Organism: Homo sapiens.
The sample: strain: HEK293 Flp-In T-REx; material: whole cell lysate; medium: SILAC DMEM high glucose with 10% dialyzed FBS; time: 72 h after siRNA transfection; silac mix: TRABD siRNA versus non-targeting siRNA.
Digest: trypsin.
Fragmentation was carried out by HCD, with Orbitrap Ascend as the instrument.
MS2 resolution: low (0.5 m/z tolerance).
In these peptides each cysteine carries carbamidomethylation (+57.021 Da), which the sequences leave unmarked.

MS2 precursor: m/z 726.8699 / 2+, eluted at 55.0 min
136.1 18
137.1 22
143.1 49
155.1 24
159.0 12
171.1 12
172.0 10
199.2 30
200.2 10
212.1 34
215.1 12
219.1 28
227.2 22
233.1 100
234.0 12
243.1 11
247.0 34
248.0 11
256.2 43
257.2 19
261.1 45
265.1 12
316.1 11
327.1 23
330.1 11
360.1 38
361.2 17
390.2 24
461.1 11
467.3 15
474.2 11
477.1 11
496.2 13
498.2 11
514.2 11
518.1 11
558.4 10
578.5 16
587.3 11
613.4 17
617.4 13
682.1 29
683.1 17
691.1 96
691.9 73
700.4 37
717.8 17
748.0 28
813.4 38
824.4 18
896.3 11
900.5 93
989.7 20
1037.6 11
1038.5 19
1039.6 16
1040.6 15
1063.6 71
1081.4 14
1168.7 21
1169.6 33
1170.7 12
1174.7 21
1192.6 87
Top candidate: FLEYSISDEITK(+8) (prob. 99%)
PTMs: a heavy SILAC label on K12; Chemical formula: C60[13C]6H101N11[15N]2O23; Theoretical neutral mass: 1451.7275 Da; Mass error: -1.6 ppm; Explained intensity: 40%; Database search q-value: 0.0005; Protein: Mini-chromosome maintenance complex-binding protein (MCMBP, Q9BTE3); Protein positions: 560-571; Organism: Homo sapiens; Order taken from the database: F1-L2, E9-I10
Ions assigned:
136.1 18 Imm-Y
137.1 22 y1-H2O
143.1 49 n/a
155.1 24 y1
159.0 12 n/a
171.1 12 n/a
172.0 10 n/a
199.2 30 n/a
200.2 10 n/a
212.1 34 n/a
215.1 12 n/a
219.1 28 n/a
227.2 22 n/a
233.1 100 a2
234.0 12 n/a
243.1 11 b2-H2O
247.0 34 n/a
248.0 11 n/a
256.2 43 y2
257.2 19 n/a
261.1 45 b2
265.1 12 n/a
316.1 11 n/a
327.1 23 n/a
330.1 11 n/a
360.1 38 n/a
361.2 17 n/a
390.2 24 b3
461.1 11 n/a
467.3 15 n/a
474.2 11 n/a
477.1 11 n/a
496.2 13 n/a
498.2 11 y4
514.2 11 n/a
518.1 11 n/a
558.4 10 n/a
578.5 16 n/a
587.3 11 n/a
613.4 17 y5
617.4 13 n/a
682.1 29 n/a
683.1 17 n/a
691.1 96 n/a
691.9 73 n/a
700.4 37 y6
717.8 17 precursor-H2O(2+)
748.0 28 n/a
813.4 38 y7
824.4 18 n/a
896.3 11 n/a
900.5 93 y8
989.7 20 n/a
1037.6 11 n/a
1038.5 19 n/a
1039.6 16 n/a
1040.6 15 n/a
1063.6 71 y9
1081.4 14 n/a
1168.7 21 n/a
1169.6 33 n/a
1170.7 12 n/a
1174.7 21 n/a
1192.6 87 y10